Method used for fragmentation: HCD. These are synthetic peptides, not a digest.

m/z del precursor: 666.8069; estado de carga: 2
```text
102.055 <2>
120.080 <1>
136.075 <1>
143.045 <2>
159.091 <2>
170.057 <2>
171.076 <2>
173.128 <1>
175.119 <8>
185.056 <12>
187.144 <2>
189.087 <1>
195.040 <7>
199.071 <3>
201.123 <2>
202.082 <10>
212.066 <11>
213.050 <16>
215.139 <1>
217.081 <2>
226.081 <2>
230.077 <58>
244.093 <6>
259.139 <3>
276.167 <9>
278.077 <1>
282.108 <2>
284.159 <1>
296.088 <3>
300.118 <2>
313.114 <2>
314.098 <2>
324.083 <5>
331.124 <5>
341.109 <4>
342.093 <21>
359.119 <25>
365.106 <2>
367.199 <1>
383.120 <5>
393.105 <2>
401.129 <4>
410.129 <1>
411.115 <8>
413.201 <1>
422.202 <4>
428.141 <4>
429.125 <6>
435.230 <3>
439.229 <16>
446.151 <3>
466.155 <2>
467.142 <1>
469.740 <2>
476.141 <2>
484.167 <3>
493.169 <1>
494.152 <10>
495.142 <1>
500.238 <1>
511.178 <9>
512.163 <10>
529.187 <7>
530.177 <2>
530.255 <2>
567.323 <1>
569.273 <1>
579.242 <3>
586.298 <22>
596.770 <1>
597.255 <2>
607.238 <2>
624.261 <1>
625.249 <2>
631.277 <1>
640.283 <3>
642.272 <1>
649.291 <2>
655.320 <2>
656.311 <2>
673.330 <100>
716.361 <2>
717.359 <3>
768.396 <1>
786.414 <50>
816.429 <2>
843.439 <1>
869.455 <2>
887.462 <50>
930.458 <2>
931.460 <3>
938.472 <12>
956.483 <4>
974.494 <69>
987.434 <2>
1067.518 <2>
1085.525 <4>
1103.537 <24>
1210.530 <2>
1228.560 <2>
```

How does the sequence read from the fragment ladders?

The precursor sits at m/z 666.8069 with charge 2+, so the neutral mass is 1331.599 Da.

The y series is read from the C-terminus and starts from water plus a proton (19.018):
y1 175.119: +156.101 = R
y2 276.167: +101.048 = T
y3 439.229: +163.062 = Y
y4 586.298: +147.069 = F
y5 673.330: +87.032 = S
y6 786.414: +113.084 = L/I
y7 887.462: +101.048 = T
y8 974.494: +87.032 = S
y9 1103.537: +129.043 = E
From the last y ion to the whole peptide (MH+): 229.07 = a gap, perhaps D + N

In the b series, reading runs from the N-terminus and begins at a proton (1.007):
b2 230.077: +229.070 = a gap, perhaps D + N
b3 359.119: +129.042 = E
b4 446.151: +87.032 = S

These steps get as far as [229.070]ESTLSFYTR, leaving the gaps open. Leu and Ile weigh the same, so both are written L.

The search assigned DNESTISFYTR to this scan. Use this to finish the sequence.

The gap of 229.070 is DN, calculated 229.070.
Total: 1331.599 Da calculated, 1331.599 Da from the precursor.

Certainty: confident, 99%
Ion assignments: 102.055: immonium E, 120.080: immonium F, 136.075: immonium Y, 171.076: internal ST-H2O, 173.128: internal IS-CO, 175.119: y_1, 187.144: internal TI-CO, 189.087: internal ST, 199.071: internal ES-H2O, 201.123: internal IS, 202.082: a_2, 212.066: b_2-H2O, 213.050: b_2-NH3, 215.139: internal TI, 217.081: internal ES, 226.081: internal NE-H2O, 230.077: b_2, 244.093: internal NE, 259.139: y_2-NH3, 276.167: y_2, 331.124: a_3, 341.109: b_3-H2O, 342.093: b_3-NH3, 359.119: b_3, 422.202: y_3-NH3, 428.141: b_4-H2O, 429.125: b_4-NH3, 435.230: y_7-H2O^2, 439.229: y_3, 446.151: b_4, 529.187: b_5-H2O, 530.177: b_5-NH3, 569.273: y_4-NH3, 586.298: y_4, 642.272: b_6-H2O, 655.320: y_5-H2O, 673.330: y_5, 768.396: y_6-H2O, 786.414: y_6, 869.455: y_7-H2O, 887.462: y_7, 956.483: y_8-H2O, 974.494: y_8, 1085.525: y_9-H2O, 1103.537: y_9